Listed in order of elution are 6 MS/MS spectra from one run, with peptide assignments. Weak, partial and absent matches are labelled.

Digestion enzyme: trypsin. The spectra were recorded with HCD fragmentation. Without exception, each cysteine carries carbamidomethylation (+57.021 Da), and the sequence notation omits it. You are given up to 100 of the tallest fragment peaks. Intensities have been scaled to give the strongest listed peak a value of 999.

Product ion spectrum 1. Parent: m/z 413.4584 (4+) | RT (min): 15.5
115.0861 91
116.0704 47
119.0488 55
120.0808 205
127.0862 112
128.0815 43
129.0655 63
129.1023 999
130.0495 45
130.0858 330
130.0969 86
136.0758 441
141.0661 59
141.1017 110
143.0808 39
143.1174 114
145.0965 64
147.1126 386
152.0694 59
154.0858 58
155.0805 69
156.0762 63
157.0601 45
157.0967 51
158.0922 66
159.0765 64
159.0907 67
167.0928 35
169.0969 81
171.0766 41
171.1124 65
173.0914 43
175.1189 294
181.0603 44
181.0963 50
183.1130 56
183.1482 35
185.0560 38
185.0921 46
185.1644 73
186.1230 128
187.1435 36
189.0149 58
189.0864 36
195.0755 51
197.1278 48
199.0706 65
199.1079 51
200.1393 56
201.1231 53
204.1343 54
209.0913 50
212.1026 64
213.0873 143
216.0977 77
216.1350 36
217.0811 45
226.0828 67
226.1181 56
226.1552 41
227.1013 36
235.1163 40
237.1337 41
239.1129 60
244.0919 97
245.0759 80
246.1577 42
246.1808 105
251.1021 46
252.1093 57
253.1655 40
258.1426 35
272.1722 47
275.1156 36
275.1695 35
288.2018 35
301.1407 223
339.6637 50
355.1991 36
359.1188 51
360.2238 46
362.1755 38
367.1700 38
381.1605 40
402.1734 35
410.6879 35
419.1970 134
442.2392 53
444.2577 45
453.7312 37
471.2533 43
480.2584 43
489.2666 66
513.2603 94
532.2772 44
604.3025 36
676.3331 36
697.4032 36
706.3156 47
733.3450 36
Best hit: NEDKVHNLPDENVK
Confidence: confident
Calculated mass: 1649.8009 Da; Cleavages seen: 8 of 13; Precursor neutral mass: 1649.804 Da
Peak annotations: y1-H2O (129.1023); y1-NH3 (130.0858); y1 (147.1126); a2 (216.0977); b2-H2O (226.0828); b2 (244.0919); y2 (246.1808); b3 (359.1188); y3 (360.2238); b6++ (362.1755); b7++ (419.1970); y4-H2O (471.2533); y4 (489.2666); b6-NH3 (706.3156)

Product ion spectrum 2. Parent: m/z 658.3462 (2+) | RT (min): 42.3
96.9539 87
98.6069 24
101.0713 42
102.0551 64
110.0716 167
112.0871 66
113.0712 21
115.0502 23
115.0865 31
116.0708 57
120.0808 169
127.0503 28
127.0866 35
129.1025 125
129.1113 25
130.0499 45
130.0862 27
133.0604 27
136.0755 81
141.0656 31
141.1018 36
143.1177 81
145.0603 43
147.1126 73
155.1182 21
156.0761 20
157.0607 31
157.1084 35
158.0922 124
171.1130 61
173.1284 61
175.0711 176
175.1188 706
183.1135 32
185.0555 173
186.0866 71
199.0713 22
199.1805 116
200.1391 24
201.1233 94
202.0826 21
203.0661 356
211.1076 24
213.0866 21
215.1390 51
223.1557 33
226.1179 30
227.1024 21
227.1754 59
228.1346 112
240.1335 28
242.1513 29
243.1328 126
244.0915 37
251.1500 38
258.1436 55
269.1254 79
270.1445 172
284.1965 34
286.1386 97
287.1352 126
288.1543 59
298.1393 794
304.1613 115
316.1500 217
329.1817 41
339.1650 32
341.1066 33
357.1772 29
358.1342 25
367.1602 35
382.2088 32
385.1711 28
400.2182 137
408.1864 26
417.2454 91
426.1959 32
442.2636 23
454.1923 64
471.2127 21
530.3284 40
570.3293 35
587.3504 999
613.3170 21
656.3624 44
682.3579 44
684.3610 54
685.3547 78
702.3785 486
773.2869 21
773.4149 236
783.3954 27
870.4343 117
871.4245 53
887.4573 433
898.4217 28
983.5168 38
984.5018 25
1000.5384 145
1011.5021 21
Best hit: unassigned
Precursor neutral mass: 1314.678 Da

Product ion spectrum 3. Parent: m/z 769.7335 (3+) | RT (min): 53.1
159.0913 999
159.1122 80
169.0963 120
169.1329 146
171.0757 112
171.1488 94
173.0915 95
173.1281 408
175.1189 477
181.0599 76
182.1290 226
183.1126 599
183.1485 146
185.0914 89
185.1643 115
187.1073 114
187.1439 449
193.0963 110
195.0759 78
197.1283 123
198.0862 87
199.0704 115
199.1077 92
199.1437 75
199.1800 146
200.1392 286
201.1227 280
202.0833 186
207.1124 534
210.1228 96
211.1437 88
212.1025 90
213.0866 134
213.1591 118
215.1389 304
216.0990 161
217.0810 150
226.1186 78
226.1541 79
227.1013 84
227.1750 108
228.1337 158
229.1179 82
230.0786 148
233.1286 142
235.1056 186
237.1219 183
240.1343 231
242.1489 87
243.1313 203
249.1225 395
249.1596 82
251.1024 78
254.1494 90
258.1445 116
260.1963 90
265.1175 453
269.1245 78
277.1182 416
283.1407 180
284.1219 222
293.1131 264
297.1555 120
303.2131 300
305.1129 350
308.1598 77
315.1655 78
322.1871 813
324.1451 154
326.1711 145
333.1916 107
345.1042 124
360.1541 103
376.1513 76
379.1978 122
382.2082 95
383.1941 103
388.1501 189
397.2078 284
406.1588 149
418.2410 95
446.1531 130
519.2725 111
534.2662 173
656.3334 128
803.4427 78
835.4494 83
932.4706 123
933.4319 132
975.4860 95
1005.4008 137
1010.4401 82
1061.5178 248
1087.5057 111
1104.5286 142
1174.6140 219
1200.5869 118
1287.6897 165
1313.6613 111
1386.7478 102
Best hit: no confident match
Precursor neutral mass: 2306.179 Da

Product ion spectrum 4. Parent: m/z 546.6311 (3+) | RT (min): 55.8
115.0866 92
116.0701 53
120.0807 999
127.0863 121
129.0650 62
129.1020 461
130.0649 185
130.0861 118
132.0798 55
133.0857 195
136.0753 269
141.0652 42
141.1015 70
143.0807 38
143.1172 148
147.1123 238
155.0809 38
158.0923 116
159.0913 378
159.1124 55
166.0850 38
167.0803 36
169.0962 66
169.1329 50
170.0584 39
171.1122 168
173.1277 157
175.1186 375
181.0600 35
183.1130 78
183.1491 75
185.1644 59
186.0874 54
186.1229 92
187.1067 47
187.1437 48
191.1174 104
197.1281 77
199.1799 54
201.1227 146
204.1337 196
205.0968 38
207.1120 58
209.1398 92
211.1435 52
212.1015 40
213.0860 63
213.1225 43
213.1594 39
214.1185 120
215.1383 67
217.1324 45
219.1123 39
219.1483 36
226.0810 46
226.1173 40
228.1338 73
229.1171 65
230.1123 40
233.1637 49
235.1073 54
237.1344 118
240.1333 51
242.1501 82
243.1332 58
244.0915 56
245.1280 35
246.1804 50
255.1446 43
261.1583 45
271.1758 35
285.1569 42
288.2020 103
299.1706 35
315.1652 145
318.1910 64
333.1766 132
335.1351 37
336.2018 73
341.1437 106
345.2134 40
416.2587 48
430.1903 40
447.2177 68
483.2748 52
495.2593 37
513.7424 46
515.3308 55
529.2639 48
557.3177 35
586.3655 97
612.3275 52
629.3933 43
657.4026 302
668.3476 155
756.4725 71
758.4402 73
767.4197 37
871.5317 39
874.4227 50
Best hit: VAANPDQWVAAVQLR
Confidence: confident
Calculated mass: 1636.8685 Da; Cleavages seen: 9 of 14; Precursor neutral mass: 1636.871 Da
Peak annotations: a2 (143.1172); y1-NH3 (158.0923); imm(W) (159.0913); b2 (171.1122); y1 (175.1186); b3 (242.1501); y2-NH3 (271.1758); y2 (288.2020); internal-AVQ (299.1706); internal-PDQ (341.1437); y3 (416.2587); y4 (515.3308); y5 (586.3655); y6 (657.4026); y7 (756.4725)
Another precursor seems to contribute: HVVFGQVIEGLNVVK, 3+, precursor 546.65. Ions: y1 (147.1123); b2 (237.1344); y2 (246.1804); b3 (336.2018); y6 (629.3933); b6 (668.3476); y7 (758.4402); b7 (767.4197)

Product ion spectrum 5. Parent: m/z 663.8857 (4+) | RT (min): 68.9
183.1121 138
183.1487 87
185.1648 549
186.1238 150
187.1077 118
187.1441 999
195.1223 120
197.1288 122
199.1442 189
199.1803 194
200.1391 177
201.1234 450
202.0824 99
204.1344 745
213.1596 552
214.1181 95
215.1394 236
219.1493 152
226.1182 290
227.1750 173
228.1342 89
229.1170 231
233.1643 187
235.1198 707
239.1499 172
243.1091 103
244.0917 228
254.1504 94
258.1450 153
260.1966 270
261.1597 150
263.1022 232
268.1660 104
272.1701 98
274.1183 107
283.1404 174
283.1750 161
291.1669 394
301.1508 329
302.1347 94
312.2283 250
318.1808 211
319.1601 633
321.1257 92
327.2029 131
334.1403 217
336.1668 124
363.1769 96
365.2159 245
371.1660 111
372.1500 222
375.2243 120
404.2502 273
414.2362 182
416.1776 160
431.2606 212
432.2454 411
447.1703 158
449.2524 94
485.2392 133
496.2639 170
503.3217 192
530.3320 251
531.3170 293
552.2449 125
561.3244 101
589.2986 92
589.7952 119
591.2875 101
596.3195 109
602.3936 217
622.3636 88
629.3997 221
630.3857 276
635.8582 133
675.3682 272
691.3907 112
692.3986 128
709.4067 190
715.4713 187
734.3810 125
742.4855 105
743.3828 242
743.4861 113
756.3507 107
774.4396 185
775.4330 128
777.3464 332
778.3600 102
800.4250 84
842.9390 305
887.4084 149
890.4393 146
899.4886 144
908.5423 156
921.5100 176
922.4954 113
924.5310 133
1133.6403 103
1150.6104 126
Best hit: AKPHTIFLPQHIDADLILVVLNGK
Confidence: confident
Calculated mass: 2651.5163 Da; Cleavages seen: 13 of 23; Precursor neutral mass: 2651.514 Da
Peak annotations: b2-NH3 (183.1121); y2-H2O (186.1238); y2-NH3 (187.1077); b2 (200.1391); y2 (204.1344); y3-NH3 (301.1508); y3 (318.1808); y4-NH3 (414.2362); y4 (431.2606); y5 (530.3320); y6 (629.3997); b11++ (635.8582); b12++ (692.3986); y7 (742.4855); b15++ (842.9390); b16++ (899.4886); b8 (908.5423); b10 (1133.6403)

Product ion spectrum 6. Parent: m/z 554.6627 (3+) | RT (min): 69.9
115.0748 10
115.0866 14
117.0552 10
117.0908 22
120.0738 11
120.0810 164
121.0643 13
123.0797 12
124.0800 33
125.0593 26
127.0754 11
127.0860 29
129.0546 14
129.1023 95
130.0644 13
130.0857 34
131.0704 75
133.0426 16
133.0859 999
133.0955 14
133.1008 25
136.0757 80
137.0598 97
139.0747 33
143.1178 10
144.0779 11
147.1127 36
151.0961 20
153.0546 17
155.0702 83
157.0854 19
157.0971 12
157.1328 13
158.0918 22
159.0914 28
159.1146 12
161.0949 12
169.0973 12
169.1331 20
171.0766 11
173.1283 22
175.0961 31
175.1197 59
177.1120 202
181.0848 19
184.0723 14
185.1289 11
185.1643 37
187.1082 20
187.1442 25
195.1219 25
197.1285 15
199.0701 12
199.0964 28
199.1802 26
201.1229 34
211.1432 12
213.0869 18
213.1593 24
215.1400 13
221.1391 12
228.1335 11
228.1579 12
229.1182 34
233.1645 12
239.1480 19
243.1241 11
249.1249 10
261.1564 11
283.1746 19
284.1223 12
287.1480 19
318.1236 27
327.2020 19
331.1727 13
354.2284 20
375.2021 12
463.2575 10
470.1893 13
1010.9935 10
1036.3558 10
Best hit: no reliable match
Precursor neutral mass: 1660.966 Da